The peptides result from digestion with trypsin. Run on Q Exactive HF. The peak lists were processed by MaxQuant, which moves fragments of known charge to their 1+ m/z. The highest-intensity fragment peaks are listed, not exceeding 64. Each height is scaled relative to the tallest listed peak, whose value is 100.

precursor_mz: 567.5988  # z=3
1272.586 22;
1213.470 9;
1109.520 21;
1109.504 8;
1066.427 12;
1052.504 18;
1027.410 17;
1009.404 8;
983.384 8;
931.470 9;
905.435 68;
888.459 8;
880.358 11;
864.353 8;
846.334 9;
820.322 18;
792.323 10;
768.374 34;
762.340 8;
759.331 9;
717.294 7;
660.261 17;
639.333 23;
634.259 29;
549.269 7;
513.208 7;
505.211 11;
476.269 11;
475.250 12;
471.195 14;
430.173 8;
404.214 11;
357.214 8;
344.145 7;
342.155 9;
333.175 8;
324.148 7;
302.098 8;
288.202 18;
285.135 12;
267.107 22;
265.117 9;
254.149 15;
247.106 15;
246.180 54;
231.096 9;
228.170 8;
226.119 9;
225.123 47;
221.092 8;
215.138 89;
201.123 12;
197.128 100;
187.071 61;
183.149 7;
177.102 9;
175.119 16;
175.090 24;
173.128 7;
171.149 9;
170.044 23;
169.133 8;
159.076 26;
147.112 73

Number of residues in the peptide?
14 residues in total.

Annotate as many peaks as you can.
215.138 = a2, 147.112 = y1, 905.435 = y7, 246.180 = y2, 225.123 = b2-H2O, 768.374 = y6, 639.333 = y5, 1272.586 = y10, 1109.520 = y9, 1052.504 = y8, 471.195 = int GFHE, 476.269 = y4, 342.155 = int GFH, 430.173 = int HEY, 228.170 = y2-H2O, 357.214 = y3-H2O

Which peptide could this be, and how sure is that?
ELGEYGFHEYTEVK [almost certain, 99%]

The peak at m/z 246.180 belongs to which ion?
The ion at m/z 246.180 is y2, corresponding to the last 2 residues (VK), charge 1+.

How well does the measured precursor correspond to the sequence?
The calculated m/z is 567.5983, so the error is +0.9 ppm.